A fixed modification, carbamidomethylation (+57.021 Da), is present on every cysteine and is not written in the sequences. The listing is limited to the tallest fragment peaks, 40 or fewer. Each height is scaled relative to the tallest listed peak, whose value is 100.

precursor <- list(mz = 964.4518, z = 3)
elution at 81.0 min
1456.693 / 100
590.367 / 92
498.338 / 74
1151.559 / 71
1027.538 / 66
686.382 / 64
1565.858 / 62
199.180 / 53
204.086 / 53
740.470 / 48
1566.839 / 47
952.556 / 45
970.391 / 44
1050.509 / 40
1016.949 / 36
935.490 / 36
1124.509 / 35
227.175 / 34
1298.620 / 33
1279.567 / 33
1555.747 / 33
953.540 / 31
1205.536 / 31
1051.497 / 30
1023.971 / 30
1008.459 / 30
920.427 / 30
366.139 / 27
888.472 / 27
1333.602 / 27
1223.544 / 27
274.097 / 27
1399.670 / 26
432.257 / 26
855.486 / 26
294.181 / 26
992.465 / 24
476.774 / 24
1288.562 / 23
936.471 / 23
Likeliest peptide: LLNNW(+3.99)DVCADMVGTFTDTEDPAKFK - 80%
Peak identities:
1456.693 / 100 "y13"
590.367 / 92 "y5"
498.338 / 74 "?"
1151.559 / 71 "y10"
1027.538 / 66 "?"
686.382 / 64 "?"
1565.858 / 62 "?"
199.180 / 53 "a2"
204.086 / 53 "?"
740.470 / 48 "?"
1566.839 / 47 "?"
952.556 / 45 "?"
970.391 / 44 "?"
1050.509 / 40 "y9"
1016.949 / 36 "y18(2+)"
935.490 / 36 "y8"
1124.509 / 35 "?"
227.175 / 34 "b2"
1298.620 / 33 "y11"
1279.567 / 33 "?"
1555.747 / 33 "y14"
953.540 / 31 "?"
1205.536 / 31 "b10"
1051.497 / 30 "?"
1023.971 / 30 "?"
1008.459 / 30 "?"
920.427 / 30 "?"
366.139 / 27 "?"
888.472 / 27 "?"
1333.602 / 27 "?"
1223.544 / 27 "?"
274.097 / 27 "?"
1399.670 / 26 "y12"
432.257 / 26 "?"
855.486 / 26 "?"
294.181 / 26 "y2"
992.465 / 24 "?"
476.774 / 24 "?"
1288.562 / 23 "?"
936.471 / 23 "?"

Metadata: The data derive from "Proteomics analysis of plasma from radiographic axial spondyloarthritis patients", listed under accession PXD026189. Sample species: Homo sapiens. Plasma proteomics of biologic-naive axial spondyloarthritis patients before and during treatment with the TNF inhibitor adalimumab, sampled at baseline, day 3-5, week 2 and week 14. Patients were classified as responders or non-responders by ASAS20 at week 14 to find markers of treatment effect and response. Recorded for this sample: material: depleted plasma; treatment: adalimumab; clinical group: axial spondyloarthritis, responder. Digestion enzyme: trypsin. Acquired on Q Exactive HF.